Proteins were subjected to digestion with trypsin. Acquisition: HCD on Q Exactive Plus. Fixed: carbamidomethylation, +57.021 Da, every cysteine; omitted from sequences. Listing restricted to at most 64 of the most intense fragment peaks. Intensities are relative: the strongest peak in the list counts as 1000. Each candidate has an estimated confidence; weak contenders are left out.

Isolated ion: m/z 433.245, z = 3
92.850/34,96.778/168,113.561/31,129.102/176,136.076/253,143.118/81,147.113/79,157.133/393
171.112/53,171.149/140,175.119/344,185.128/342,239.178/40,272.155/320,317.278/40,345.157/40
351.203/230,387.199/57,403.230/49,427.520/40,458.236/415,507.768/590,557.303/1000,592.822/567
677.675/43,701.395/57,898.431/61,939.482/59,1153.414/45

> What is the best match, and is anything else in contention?
#1 IAVVGLSDRPDR (99%)

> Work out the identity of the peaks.
143.118 int(AV-CO), 157.133 a2, 171.112 int(AV), 175.119 y1, 185.128 b2, 272.155 y4++, 387.199 y3, 458.236 y8++, 507.768 y9++, 557.303 y10++, 592.822 y11++, 898.431 y8-NH3

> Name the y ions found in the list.
y1, y3, y4, y8, y9, y10 and y11.

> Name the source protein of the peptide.
Uncharacterized protein YneT (yneT, Q45065, Bacillus subtilis), residues 19 to 30.

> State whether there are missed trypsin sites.
Count: 0.

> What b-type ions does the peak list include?
b2.